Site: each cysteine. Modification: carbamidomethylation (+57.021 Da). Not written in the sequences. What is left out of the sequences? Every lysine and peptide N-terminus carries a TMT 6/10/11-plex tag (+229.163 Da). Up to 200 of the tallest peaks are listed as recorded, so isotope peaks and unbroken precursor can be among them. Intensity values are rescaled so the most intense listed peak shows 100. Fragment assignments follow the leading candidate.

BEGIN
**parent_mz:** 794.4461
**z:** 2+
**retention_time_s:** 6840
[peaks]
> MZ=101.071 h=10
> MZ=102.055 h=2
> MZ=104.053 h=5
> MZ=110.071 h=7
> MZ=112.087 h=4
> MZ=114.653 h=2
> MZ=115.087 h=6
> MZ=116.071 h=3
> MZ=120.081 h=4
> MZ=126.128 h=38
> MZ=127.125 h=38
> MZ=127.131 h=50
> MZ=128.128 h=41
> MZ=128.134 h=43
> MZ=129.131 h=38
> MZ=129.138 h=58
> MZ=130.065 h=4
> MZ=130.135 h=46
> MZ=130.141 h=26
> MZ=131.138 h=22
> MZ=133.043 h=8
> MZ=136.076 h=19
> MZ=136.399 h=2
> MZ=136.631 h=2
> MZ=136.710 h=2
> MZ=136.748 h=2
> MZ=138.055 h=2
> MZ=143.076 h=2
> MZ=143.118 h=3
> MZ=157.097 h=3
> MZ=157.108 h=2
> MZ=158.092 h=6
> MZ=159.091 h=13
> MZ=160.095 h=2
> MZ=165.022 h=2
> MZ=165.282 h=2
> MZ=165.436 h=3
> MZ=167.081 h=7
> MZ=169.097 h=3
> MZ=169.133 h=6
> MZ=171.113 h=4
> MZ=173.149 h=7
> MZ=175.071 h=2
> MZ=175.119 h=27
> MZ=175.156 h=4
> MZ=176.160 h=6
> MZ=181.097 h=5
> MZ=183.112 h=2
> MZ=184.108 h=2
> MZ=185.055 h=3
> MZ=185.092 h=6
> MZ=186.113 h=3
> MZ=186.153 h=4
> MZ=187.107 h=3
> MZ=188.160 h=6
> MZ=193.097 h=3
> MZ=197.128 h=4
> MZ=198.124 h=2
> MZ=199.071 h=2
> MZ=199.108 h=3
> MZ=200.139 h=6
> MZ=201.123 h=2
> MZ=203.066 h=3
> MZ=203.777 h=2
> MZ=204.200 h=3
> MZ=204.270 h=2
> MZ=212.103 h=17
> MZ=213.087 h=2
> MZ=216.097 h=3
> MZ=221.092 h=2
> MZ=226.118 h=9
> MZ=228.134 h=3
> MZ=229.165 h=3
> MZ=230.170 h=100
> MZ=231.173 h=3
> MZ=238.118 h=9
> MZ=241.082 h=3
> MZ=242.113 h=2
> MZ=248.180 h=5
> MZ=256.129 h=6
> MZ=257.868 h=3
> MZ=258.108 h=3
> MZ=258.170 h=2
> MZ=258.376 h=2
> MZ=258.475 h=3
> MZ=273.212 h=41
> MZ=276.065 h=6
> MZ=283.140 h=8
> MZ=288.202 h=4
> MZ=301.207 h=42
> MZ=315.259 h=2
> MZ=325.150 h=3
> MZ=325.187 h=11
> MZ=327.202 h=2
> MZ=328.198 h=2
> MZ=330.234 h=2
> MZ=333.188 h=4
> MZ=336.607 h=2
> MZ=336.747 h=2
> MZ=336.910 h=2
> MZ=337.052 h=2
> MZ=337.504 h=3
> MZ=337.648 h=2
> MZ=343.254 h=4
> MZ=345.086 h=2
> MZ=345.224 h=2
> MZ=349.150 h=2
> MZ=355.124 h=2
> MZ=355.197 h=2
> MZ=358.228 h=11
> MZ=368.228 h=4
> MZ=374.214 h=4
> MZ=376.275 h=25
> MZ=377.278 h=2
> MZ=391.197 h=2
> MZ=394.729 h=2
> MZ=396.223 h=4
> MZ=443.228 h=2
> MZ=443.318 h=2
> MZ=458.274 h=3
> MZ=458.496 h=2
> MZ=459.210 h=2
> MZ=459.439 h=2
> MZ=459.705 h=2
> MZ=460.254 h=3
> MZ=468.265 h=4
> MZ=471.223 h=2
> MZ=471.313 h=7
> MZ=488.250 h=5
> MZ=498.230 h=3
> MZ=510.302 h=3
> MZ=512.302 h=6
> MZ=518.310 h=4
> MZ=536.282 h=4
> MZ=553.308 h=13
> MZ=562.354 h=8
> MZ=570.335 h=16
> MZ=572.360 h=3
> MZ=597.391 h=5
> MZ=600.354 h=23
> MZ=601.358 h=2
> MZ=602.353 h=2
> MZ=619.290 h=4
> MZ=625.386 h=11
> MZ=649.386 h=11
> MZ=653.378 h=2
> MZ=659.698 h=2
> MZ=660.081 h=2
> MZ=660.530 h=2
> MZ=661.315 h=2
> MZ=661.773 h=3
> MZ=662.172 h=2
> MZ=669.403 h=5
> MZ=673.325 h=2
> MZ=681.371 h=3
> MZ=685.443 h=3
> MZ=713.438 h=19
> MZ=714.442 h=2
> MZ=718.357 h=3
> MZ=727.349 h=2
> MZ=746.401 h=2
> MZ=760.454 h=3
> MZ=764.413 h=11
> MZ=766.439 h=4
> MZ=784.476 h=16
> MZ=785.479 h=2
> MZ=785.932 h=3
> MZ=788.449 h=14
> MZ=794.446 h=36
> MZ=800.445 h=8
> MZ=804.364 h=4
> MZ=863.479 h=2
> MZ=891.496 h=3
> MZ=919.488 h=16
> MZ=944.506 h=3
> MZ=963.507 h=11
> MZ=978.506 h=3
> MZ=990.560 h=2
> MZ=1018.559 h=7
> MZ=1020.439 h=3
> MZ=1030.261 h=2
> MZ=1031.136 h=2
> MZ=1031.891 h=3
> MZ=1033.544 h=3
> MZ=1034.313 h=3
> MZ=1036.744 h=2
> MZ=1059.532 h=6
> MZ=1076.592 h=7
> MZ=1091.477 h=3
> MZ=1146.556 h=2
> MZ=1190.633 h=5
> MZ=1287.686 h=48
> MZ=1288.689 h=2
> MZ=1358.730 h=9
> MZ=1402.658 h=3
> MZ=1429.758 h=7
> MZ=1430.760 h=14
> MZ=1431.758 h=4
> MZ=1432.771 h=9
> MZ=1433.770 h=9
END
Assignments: 175.119 is y1 +R, 288.202 is y2 +I, 345.224 is y3 +G, 570.335 is y5 +PQ, 669.403 is y6 +V, 800.445 is y7 +M, 963.507 is y8 +Y, 1076.592 is y9 +L, 1190.633 is y10 +N, 1287.686 is y11 +P, 301.207 is b1 +A, 512.302 is b3 +PN, 625.386 is b4 +L, 788.449 is b5 +Y, 919.488 is b6 +M, 1018.559 is b7 +V, 157.108 is y1-H2O, 158.092 is y1-NH3, 328.198 is y3-NH3, 553.308 is y5-NH3, 273.212 is a1, 597.391 is a4, 760.454 is a5, 891.496 is a6, 990.560 is a7, 785.932 is p-NH3 2+, 794.446 is p 2+, 283.140 is PQG internal, 325.187 is PNL internal, 391.197 is NLY internal, 396.223 is PQGI internal, 488.250 is PNLY internal, 619.290 is PNLYM internal, 718.357 is PNLYMV internal, 101.071 is imm. Q, 104.053 is imm. M, 112.087 is imm. R-NH3, 136.076 is imm. Y, 230.170 is intact tag, 126.128 is reporter, 127.125 is reporter, 127.131 is reporter, 128.128 is reporter, 128.134 is reporter, 129.131 is reporter, 129.138 is reporter, 130.135 is reporter, 130.141 is reporter, 131.138 is reporter, 231.173 is intact tag M+1, 1288.689 is y11 M+1
Shortlist:
  APNLYMVPQGIR | 0.99
PTMs: only the fixed ones | Calculated mass: 1586.8806 Da | Share of listed intensity explained: 60% | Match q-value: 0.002 | Source protein: Myoferlin (Myof, Q69ZN7) | Protein positions: 1274-1285 | Organism: Mus musculus | Observed mass: 1586.878 Da | Order taken from the database: P8-Q9

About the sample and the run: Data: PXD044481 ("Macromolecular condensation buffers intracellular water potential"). The sample was taken from Mus musculus. Experimental condition: material: primary lung fibroblasts; tmt channels: control, hypoosmotic, hyperosmotic, low temperature, high temperature (duplicates) mixed in one run. Enzyme used for proteolysis: trypsin. Setup: Q Exactive, HCD.